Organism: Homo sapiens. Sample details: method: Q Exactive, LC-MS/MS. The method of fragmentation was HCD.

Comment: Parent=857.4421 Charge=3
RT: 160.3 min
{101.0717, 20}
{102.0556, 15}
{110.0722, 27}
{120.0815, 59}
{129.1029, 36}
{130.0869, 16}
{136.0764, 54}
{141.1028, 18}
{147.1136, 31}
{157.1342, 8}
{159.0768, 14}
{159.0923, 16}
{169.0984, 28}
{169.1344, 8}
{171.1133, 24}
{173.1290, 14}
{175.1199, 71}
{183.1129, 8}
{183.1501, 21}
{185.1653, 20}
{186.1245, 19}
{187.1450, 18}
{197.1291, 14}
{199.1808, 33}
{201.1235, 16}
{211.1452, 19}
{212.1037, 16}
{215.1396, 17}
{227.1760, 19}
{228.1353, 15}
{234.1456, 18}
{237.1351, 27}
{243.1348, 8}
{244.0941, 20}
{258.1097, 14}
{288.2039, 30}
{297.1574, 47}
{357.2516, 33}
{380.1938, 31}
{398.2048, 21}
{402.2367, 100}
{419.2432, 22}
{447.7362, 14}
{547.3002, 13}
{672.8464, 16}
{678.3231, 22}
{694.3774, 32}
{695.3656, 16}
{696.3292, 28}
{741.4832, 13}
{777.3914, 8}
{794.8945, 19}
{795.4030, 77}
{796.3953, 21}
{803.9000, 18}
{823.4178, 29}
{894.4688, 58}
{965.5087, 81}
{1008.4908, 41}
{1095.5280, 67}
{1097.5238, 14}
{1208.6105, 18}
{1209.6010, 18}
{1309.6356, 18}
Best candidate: VHTGDSVVVAPAQTLSNAEFQMLR
ID confidence: 99%
Mods: none
Formula: C111H180N32O36S
Source protein: Carbamoyl-phosphate synthase [ammonia], mitochondrial (CPS1, P31327)
Taxon: Homo sapiens
Neutral mass: 2569.304 Da
Ion assignments: 175.1199 -> y1, 288.2039 -> y2, 419.2432 -> y3, 547.3002 -> y4, 694.3774 -> y5, 823.4178 -> y6, 1008.4908 -> y8, 1095.5280 -> y9, 1208.6105 -> y10, 1309.6356 -> y11, 237.1351 -> b2, 696.3292 -> b7, 795.4030 -> b8, 398.2048 -> b8++, 894.4688 -> b9, 447.7362 -> b9++, 965.5087 -> b10, 794.8945 -> y14-NH3++, 678.3231 -> b7-H2O, 777.3914 -> b8-H2O, 672.8464 -> b14-H2O++, 141.1028 -> AP-CO internal, 159.0768 -> TG internal, 169.0984 -> AP internal, 171.1133 -> VA internal, 173.1290 -> LS-CO internal, 183.1129 -> LS-H2O internal, 187.1450 -> TL-CO internal, 197.1291 -> TL-H2O internal, 201.1235 -> LS internal, 215.1396 -> TL internal, 297.1574 -> PAQ internal, 101.0717 -> Q immonium, 102.0556 -> E immonium, 110.0722 -> H immonium, 120.0815 -> F immonium